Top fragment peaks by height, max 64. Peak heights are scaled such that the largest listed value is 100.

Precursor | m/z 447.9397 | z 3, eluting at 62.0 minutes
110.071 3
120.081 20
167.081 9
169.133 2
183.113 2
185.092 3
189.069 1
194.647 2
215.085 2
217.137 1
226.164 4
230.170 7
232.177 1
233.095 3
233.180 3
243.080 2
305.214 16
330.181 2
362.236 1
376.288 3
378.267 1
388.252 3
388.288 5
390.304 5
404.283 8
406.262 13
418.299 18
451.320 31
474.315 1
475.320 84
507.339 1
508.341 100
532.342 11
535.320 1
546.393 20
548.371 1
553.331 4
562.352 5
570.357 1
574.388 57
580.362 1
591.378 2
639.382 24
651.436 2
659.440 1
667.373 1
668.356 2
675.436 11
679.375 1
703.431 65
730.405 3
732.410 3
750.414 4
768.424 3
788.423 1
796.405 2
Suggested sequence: [+304.2071]-LGVEMGK[+304.2071]
Confidence in the match: 99%
Formula: C47[13C]14H106N10[15N]4O16S
Mass error: -0.8 ppm
Explained intensity: 76%
Cleavages seen: 6 of 6
Protein match: Phosphoribosyl pyrophosphate synthase-associated protein 2 (Prpsap2, O08618)
Observed mass: 1340.797 Da
Marked peaks: 451.320: y1, 226.164: y1^2, 508.341: y2, 639.382: y3, 768.424: y4, 418.299: b1, 475.320: b2, 574.388: b3, 703.431: b4, 750.414: y4-H2O, 390.304: a1, 546.393: a3, 675.436: a4, 189.069: internal MG, 305.214: intact tag

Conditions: The sample originates from Rattus norvegicus. Proteins were cut into peptides with trypsin. The instrument used was Q Exactive HF.